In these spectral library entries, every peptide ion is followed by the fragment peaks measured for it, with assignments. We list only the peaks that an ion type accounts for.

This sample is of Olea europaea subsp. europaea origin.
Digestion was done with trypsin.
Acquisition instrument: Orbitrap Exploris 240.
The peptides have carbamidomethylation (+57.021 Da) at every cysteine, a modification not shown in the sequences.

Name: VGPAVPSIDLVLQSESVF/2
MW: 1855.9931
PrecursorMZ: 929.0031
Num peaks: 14
120.081 64 immonium F
129.102 13 a2
166.086 20 y1
254.151 15 b3
265.153 17 y2
297.192 44 a4
325.188 100 b4
396.261 76 a5
424.254 91 b5
721.431 10 b8
949.527 24 b10
1048.606 39 b11
1049.609 40 b11 iso1
1161.675 12 b12
P(correct): 0.99

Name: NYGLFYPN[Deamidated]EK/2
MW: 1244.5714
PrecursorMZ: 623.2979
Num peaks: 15
120.081 100 immonium F
129.102 12 y1-18
130.086 12 y1-17
136.076 76 immonium Y
147.113 17 y1
250.119 50 a2
258.145 14 y2-18
276.155 15 y2
278.113 42 b2
335.136 18 b3
342.131 7 internal-PN[Deamidated]E
391.180 6 y3
488.239 40 y4
651.307 14 y5
798.366 9 y6
P(correct): 0.99

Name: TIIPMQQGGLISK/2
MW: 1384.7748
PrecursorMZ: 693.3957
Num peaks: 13
129.102 16 y1-18
130.086 7 y1-17
147.113 15 y1
173.128 64 internal-IS-28
187.144 100 a2
201.124 15 internal-IS
215.139 81 b2
234.145 15 y2
485.220 10 internal-PMQQ
529.787 27 y10^2
574.356 17 y6
961.511 15 y9
1058.569 72 y10
P(correct): 0.99

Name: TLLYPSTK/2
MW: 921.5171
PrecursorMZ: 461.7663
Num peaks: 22
129.102 7 y1-18
130.086 4 y1-17
136.076 13 immonium Y
147.113 8 y1
185.092 3 internal-PS
187.144 100 a2
197.127 2 b2-18
215.139 22 b2
230.149 3 y2-18
248.159 9 y2
249.159 6 internal-LY-28
261.124 2 internal-YP
268.129 6 internal-PST-18
277.155 3 internal-LY
286.141 2 internal-PST
328.223 3 b3
335.193 7 y3
414.235 6 y4-18
432.245 53 y4
577.294 2 y5-18
595.308 17 y5
708.392 22 y6
P(correct): 0.99